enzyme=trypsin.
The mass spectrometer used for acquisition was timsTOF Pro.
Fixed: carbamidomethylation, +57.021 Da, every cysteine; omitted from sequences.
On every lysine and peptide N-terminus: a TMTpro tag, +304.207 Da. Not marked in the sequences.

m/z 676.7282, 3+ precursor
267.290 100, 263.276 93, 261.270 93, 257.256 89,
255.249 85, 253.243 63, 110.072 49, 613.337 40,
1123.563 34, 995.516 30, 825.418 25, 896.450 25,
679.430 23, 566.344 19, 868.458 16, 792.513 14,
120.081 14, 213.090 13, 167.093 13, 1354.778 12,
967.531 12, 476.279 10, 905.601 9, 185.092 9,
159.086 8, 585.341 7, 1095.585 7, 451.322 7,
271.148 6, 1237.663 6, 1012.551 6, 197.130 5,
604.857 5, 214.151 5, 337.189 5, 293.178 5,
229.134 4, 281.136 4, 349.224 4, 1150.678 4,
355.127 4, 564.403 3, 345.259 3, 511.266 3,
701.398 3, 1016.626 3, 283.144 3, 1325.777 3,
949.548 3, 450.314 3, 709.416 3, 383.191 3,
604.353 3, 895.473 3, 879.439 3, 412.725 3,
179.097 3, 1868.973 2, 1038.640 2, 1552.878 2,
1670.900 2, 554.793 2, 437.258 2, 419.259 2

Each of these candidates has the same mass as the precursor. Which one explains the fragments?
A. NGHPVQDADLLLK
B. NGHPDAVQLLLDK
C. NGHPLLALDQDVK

(B)

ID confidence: very strong, 99%
Marked peaks: 110.072 imm. H, 383.191 int(PDAV), 419.259 b1+, 451.322 y1+, 476.279 b2+, 566.344 y2+, 585.341 a3+, 613.337 b3+, 679.430 y3+, 792.513 y4+, 825.418 b5+, 868.458 a6+, 879.439 b6-NH3+, 896.450 b6+, 905.601 y5+, 967.531 a7+, 995.516 b7+, 1016.626 y6-NH3+, 1095.585 a8+, 1123.563 b8+, 1552.878 y11+